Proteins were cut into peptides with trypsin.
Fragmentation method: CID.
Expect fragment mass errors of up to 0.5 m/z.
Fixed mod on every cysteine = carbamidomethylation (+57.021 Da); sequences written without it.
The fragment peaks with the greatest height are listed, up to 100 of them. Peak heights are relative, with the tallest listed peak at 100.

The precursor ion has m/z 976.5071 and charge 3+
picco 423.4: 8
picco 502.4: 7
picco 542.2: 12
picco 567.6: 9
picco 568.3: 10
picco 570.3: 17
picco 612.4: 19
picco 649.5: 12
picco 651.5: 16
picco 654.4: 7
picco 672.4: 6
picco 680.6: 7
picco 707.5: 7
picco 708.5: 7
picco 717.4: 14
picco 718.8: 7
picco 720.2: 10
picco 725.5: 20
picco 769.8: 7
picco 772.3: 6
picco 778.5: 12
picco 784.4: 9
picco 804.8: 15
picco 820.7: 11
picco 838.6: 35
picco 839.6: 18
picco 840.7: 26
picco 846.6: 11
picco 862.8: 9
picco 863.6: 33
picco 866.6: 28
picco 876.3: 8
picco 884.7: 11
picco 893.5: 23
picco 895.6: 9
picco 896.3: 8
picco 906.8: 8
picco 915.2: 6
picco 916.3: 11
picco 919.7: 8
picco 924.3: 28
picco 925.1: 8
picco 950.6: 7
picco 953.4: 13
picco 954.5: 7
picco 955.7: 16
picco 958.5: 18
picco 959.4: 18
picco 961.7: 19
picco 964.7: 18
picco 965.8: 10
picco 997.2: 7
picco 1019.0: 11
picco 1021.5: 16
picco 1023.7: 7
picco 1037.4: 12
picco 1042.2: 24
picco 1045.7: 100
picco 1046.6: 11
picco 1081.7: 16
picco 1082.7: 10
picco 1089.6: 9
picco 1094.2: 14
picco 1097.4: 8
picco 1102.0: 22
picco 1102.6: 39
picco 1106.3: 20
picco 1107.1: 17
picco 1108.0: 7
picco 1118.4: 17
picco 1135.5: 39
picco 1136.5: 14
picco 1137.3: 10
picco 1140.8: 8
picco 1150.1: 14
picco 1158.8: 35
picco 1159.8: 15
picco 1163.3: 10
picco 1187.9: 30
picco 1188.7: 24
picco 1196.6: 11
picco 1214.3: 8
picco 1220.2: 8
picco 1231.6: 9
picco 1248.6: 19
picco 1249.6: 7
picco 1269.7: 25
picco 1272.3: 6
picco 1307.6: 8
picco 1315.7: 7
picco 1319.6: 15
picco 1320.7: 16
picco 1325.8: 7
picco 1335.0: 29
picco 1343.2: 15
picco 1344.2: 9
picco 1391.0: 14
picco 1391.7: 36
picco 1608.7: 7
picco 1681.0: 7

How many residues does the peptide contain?
Residue count: 26.

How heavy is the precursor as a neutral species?
The m/z less the proton mass (1.00728), all multiplied by 3, is 2926.499 Da.

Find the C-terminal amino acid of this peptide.
Lysine, K.

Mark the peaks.
502.4 = y4; 568.3 = y9^2+; 612.4 = b6; 649.5 = y5; 707.5 = b7-18; 708.5 = b7-17; 725.5 = b7; 778.5 = y6; 838.6 = b8; 839.6 = b8 isotope; 840.7 = b16^2+; 866.6 = y15^2+; 893.5 = y7; 924.3 = y16^2+; 1021.5 = y8; 1045.7 = y18^2+; 1081.7 = b10; 1082.7 = b10 isotope; 1102.0 = y19^2+; 1135.5 = y9; 1136.5 = y9 isotope; 1158.8 = y20^2+; 1196.6 = b11; 1231.6 = y10-17; 1248.6 = y10; 1249.6 = y10 isotope; 1272.3 = y22^2+; 1315.7 = y23^2+; 1319.6 = y11; 1325.8 = b24-18^2+; 1335.0 = b24^2+; 1608.7 = b15

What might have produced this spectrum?
AILSQVLLDQDPTDVALNQDEFNQLK
Reliability: 99%
Other contenders: n/a

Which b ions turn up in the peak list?
b6, b7, b8, b10, b11, b15, b16 and b24.

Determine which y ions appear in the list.
y4, y5, y6, y7, y8, y9, y10, y11, y15, y16, y18, y19, y20, y22 and y23.

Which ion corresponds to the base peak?
m/z 1045.7 is labelled y18^2+, which refers to the last 18 residues (DQDPTDVALNQDEFNQLK), charge 2+.